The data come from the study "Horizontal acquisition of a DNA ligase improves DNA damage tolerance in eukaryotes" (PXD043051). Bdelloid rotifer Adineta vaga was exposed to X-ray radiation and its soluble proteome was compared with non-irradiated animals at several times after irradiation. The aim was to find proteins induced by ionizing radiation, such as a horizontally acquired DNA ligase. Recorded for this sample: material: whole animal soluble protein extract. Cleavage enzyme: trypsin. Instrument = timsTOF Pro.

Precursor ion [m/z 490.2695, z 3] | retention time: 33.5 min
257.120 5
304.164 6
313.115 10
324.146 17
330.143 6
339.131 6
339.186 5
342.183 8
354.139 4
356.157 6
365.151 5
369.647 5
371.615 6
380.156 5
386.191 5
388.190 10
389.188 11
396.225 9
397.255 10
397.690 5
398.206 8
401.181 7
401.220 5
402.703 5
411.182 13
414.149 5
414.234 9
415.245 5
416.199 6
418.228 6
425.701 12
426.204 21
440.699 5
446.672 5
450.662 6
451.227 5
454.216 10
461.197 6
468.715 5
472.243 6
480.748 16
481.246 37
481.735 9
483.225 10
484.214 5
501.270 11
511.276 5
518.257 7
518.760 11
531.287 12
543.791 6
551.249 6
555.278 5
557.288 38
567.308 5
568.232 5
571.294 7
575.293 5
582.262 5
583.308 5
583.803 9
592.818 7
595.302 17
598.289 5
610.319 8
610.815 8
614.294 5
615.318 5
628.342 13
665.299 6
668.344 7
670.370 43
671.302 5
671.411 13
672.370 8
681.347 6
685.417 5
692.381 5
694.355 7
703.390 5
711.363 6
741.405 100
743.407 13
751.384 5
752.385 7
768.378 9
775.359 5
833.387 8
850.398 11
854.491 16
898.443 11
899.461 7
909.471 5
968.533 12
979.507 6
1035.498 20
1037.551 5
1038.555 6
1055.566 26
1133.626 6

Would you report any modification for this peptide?
Yes, the peptide has carbamidomethylation on C10.

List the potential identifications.
LTAQSNIALC(cam)HLK [99%]

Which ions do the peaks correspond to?
397.255 -> y_3, 557.288 -> y_4, 670.370 -> y_5, 741.405 -> y_6, 854.491 -> y_7, 968.533 -> y_8, 1055.566 -> y_9, 414.234 -> b_4, 501.270 -> b_5, 1037.551 -> y_9-H2O, 583.308 -> y_10-H2O++, 583.803 -> y_10-NH3++, 396.225 -> b_4-H2O, 711.363 -> b_7-NH3, 330.143 -> int. QSN, 401.181 -> int. AQSN, 411.182 -> int. LC(cam)H, 1038.555 -> y_9-H2O M+1

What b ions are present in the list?
b4 and b5.